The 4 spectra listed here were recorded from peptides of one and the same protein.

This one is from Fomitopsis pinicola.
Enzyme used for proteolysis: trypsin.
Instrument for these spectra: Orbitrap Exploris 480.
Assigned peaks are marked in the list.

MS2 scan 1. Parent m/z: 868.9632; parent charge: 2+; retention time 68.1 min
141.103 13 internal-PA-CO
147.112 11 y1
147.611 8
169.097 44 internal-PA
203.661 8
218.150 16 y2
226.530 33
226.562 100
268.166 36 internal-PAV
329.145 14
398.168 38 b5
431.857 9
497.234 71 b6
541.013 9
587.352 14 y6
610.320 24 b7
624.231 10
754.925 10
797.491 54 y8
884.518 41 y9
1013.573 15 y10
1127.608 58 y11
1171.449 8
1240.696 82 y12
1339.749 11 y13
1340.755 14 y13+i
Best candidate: GGDPAVINESPLGQALAK (secure, 99%)

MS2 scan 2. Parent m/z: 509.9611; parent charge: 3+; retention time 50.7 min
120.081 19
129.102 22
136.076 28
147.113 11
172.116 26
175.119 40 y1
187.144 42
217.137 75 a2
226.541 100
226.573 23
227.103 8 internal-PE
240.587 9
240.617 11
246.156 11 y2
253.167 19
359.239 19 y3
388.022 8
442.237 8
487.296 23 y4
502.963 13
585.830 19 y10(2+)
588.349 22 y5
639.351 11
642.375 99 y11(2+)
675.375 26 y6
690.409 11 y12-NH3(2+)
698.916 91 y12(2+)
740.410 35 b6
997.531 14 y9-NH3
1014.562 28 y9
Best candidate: MLLRPEISTQIAR (secure, 99%)

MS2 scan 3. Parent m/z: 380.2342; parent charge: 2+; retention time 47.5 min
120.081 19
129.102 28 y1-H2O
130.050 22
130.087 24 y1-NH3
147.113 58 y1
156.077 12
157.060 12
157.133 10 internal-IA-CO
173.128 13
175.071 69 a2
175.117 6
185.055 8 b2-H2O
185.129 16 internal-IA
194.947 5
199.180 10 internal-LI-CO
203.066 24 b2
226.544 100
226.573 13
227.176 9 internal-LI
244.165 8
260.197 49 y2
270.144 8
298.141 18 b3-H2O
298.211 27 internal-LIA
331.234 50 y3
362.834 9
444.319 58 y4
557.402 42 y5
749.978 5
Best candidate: DSLIALK (secure, 99%)

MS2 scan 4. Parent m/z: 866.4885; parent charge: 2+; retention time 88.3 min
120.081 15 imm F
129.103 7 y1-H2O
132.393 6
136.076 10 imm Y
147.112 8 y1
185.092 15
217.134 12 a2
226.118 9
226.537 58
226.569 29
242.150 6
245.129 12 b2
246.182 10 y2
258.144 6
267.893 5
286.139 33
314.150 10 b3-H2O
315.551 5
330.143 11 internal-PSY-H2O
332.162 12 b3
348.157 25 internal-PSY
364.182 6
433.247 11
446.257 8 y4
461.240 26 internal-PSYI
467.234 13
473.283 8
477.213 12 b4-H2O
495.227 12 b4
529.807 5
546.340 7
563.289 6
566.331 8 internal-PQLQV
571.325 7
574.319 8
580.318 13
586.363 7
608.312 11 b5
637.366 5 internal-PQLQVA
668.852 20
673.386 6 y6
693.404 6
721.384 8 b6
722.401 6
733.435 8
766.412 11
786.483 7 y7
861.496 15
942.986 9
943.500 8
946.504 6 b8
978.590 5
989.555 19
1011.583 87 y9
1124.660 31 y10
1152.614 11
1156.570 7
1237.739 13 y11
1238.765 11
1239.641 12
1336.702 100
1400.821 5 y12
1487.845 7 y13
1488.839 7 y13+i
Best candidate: FPSYILPQLQVAEVK (secure, 99%)

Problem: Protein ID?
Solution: Enhancer of mRNA-decapping protein 4 WD40 repeat region domain-containing protein (FOMPIDRAFT_1026825, S8ESN7, Fomitopsis schrenkii).

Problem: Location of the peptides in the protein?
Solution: DSLIALK (719-725), FPSYILPQLQVAEVK (822-836), GGDPAVINESPLGQALAK (919-936), MLLRPEISTQIAR (1049-1061).

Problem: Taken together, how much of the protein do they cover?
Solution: 53 of 1373 residues, which is 4%.